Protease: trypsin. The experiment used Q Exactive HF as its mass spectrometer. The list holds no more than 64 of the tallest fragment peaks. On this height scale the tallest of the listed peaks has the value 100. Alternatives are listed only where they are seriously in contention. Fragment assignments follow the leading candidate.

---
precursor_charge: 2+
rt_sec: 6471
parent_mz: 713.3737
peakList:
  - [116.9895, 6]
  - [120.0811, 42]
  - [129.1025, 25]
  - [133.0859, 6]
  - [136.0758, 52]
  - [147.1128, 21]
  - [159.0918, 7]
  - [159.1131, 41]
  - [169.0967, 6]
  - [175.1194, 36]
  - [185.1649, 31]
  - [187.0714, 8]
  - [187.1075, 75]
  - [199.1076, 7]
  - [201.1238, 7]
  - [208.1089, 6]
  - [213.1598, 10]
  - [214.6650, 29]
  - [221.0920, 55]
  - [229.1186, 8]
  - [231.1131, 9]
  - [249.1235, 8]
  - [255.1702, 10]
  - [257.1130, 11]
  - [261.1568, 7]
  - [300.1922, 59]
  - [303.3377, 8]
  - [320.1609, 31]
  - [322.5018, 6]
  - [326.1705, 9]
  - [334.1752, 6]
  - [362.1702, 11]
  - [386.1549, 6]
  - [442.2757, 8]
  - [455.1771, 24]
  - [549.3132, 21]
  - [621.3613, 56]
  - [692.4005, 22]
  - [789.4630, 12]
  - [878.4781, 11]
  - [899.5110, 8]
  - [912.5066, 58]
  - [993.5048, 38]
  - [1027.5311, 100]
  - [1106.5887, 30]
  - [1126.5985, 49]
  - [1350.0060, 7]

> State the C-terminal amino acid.
Lysine [K].

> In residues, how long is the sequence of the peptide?
A total of 12 residues.

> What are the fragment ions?
621.36 is y(5), 221.09 is b(2), 136.08 is Imm-Y, 993.50 is y(8), 320.16 is b(3), 1106.59 is y(9), 129.10 is y(1)-H2O, 692.40 is y(6), 147.11 is y(1), 362.17 is int PTY, 878.48 is y(7), 159.09 is Imm-W

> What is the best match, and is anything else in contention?
YGVLDWAPTYLK [0.99]

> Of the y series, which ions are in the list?
y1, y5, y6, y7, y8 and y9.

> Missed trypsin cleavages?
No missed cleavages.

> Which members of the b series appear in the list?
b2 and b3.